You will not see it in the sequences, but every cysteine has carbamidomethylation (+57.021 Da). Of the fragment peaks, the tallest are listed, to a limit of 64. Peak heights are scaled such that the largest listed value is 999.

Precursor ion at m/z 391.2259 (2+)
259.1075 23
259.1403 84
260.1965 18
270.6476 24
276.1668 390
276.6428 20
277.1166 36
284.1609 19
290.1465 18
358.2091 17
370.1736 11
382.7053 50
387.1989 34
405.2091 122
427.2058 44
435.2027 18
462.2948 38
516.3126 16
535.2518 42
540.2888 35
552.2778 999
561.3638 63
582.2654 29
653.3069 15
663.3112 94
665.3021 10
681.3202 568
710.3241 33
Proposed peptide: GYVTTIK 90%
Formula: C36H60N8O11
From protein: DNA-directed RNA polymerase subunit beta' (rpoC, Q1D7U2)
Protein's organism: Myxococcus xanthus
Observed mass: 780.437 Da
Order not fixed by the main ion series: G1-Y2, I6-K7
Fragment matches: y2 260.1965; y4 462.2948; y5 561.3638

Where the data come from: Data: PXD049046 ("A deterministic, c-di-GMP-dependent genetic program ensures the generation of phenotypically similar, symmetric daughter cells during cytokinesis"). The sample was taken from Myxococcus xanthus. Digestion protease: trypsin. Fragment spectra were generated by HCD and measured on Orbitrap Exploris 480.